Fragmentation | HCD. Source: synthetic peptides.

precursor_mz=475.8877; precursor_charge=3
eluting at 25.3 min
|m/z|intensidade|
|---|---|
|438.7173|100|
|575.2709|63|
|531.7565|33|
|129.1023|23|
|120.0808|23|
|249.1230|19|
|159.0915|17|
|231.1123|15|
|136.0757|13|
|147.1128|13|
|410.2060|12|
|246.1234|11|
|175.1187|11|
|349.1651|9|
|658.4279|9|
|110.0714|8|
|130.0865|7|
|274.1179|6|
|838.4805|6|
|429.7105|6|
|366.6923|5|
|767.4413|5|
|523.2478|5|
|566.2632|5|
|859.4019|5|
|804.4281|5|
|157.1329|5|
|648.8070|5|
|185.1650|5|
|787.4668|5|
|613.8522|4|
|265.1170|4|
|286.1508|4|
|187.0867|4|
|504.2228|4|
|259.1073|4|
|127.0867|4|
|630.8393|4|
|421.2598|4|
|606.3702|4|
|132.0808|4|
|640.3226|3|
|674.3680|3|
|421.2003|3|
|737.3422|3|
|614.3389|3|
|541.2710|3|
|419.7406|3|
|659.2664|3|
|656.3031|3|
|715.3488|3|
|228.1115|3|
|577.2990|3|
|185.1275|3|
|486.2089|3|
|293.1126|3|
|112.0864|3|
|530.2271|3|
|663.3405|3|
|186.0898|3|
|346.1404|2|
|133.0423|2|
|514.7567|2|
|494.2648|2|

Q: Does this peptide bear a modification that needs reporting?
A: Modifications to report: none.

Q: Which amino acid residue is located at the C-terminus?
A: Arginine, i.e. R.

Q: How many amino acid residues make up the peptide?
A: A total of 12 residues.

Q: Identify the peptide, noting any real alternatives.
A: EFSWGSGQESRR - 0.99

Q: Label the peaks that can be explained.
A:
mz,ion
175.1187,y1
366.6923,y6++
410.2060,y7++
438.7173,y8++
531.7565,y9++
575.2709,y10++
648.8070,y11++
715.3488,y6-NH3
859.4019,y8-NH3
429.7105,y8-H2O++
523.2478,y9-NH3++
566.2632,y10-H2O++
259.1073,b2-H2O
346.1404,b3-H2O
249.1230,a2
246.1234,internal SW-CO
274.1179,internal SW
112.0864,R-NH3 immonium
120.0808,F immonium
159.0915,W immonium